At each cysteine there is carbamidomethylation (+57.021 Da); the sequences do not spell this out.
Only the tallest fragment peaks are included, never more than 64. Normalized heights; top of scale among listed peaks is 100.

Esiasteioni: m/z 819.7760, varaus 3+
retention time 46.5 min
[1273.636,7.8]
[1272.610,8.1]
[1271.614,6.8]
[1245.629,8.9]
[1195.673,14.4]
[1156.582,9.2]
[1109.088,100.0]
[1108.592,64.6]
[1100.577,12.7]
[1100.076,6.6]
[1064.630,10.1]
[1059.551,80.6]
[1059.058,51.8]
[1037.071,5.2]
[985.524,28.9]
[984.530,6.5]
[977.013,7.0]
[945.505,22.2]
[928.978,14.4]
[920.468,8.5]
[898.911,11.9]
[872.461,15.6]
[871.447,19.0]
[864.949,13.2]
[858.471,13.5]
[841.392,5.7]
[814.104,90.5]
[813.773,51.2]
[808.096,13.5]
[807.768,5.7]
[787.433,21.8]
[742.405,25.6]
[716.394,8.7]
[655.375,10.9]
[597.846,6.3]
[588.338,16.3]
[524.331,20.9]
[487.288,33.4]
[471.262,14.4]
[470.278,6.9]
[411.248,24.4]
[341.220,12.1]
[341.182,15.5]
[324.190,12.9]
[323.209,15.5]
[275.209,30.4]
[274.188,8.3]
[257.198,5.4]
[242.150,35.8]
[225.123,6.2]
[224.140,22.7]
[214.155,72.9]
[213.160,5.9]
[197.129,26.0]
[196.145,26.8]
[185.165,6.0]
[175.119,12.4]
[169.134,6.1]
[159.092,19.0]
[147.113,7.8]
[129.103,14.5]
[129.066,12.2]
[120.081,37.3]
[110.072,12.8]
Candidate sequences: {"QIVFLQRPVMWNSAAQTPDKK": 0.99}
Modified residues: none
Elemental formula: C111H177N31O30S
Calculated mass: 2456.2998 Da
Precursor error: +2.6 ppm
Intensity explained: 80%
Source protein: Raftlin-2 (RFTN2, Q52LD8)
Residues: 393-413
Taxon: Homo sapiens
Observed mass: 2456.306 Da
Residues whose order the peaks leave open: Q1-I2, R7-M10, P18-D19
Peak annotations: 147.113: y1; 275.209: y2; 487.288: y4; 588.338: y5; 716.394: y6; 787.433: y7; 858.471: y8; 945.505: y9; 1059.551: y10; 1245.629: y11; 864.949: y15 2+; 928.978: y16 2+; 985.524: y17 2+; 1059.058: y18 2+; 1108.592: y19 2+; 242.150: b2; 341.220: b3; 129.103: y1-H2O; 257.198: y2-H2O; 920.468: y16-NH3 2+; 1100.076: y19-NH3 2+; 224.140: b2-H2O; 225.123: b2-NH3; 323.209: b3-H2O; 324.190: b3-NH3; 470.278: b4-H2O; 471.262: b4-NH3; 1064.630: b9-NH3; 1195.673: b10-NH3; 597.846: b10-H2O 2+; 977.013: b17-H2O 2+; 214.155: a2; 813.773: p-H2O 3+; 814.104: p-NH3 3+; 169.134: int PV-CO; 185.165: int IV-CO; 197.129: int PV; 213.160: int IV; 341.182: int PDK; 120.081: imm(F); 159.092: imm(W); 1100.577: y19-NH3 2+ iso1; 1109.088: y19 2+ iso1

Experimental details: Sample origin: Homo sapiens. Proteolytic enzyme: trypsin. Fragmented by HCD.